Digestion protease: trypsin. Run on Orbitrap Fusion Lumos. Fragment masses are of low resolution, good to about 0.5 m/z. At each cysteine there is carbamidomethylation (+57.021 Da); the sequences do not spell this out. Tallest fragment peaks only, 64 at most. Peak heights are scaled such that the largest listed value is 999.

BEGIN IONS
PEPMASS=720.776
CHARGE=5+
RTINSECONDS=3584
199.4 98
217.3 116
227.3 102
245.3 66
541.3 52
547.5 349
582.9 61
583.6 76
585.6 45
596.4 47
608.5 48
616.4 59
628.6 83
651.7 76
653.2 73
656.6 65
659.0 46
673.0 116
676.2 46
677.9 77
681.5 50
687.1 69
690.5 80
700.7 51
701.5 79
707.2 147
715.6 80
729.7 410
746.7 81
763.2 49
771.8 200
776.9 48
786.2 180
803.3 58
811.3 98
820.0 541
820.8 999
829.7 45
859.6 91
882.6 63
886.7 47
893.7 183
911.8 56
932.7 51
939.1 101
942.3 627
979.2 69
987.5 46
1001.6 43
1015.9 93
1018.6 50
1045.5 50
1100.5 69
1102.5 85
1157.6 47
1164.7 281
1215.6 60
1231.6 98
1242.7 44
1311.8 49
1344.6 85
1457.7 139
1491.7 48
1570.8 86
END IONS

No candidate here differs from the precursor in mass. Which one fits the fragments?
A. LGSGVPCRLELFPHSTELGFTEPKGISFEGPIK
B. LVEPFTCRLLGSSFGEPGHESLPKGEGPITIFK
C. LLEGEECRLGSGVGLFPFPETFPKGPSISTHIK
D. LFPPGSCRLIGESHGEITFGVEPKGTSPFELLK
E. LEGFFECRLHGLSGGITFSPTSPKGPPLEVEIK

Which one? C, LLEGEECRLGSGVGLFPFPETFPKGPSISTHIK. Totals of matched b and y ions: 6 for A, 7 for B, 27 for C, 9 for D and 3 for E.

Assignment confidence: 99%
Explained peaks:
y3(2+)	199.4
b2	227.3
y11(2+)	582.9
y17(3+)	628.6
y12(2+)	656.6
y13(2+)	707.2
b14(2+)	729.7
y14(2+)	771.8
y22(3+) or b15(2+)	786.2
y15(2+)	820.0
b16(2+)	859.6
y8	882.6
y16(2+)	893.7
b26(3+)	939.1
y17(2+)	942.3
b8	987.5
y18(2+)	1015.9
b10	1157.6
y11	1164.7
y12	1311.8
b14	1457.7
b15	1570.8